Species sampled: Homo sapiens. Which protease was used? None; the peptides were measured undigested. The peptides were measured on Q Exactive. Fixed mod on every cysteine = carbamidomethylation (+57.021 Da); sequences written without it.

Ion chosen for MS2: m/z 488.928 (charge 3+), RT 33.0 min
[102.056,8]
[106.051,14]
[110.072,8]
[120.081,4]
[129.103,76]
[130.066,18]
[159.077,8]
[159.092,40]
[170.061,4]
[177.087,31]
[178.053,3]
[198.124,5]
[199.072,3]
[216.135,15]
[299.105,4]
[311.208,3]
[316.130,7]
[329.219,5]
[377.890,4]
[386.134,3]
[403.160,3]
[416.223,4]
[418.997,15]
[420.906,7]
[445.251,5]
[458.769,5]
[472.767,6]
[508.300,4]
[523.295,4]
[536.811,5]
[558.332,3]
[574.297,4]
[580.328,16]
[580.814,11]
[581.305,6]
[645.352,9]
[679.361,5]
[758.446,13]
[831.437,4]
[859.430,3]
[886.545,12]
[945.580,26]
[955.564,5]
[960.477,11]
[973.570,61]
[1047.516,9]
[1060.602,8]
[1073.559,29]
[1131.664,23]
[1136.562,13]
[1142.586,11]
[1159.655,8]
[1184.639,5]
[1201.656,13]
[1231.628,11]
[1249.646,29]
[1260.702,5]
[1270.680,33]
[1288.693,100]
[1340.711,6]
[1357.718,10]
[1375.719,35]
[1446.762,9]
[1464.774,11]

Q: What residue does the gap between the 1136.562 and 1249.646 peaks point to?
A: With a residue mass of 113.084, leucine or isoleucine (L/I) matches the gap of 113.084.

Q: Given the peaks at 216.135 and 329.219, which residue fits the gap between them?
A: Gap 113.084: leucine or isoleucine (L/I), residue mass 113.084.

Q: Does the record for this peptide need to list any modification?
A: Negative.

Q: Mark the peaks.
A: 177.087 (y2); 1136.562 (y9); 1249.646 (y10); 216.135 (b2); 329.219 (b3); 973.570 (b8); 1159.655 (b9); 580.328 (b9(2+)); 1288.693 (b10); 1375.719 (b11); 159.077 (y2-18); 1231.628 (y10-18); 198.124 (b2-18); 311.208 (b3-18); 955.564 (b8-18); 1270.680 (b10-18); 1357.718 (b11-18); 679.361 (b11-18(2+)); 945.580 (a8); 1260.702 (a10); 1464.774 (p); 316.130 (int(WE)); 403.160 (int(WES)); 508.300 (int(ITHR)); 102.056 (imm(E)); 110.072 (imm(H)); 159.092 (imm(W))

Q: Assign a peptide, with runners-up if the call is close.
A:
- SKITHRIHWESA (prob. 0.99)

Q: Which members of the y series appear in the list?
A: y2, y9 and y10.

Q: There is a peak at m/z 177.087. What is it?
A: Peak at m/z 177.087, assigned y2: the last 2 residues (SA), charge 1+.

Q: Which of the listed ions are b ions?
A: b2, b3, b8, b9, b10 and b11.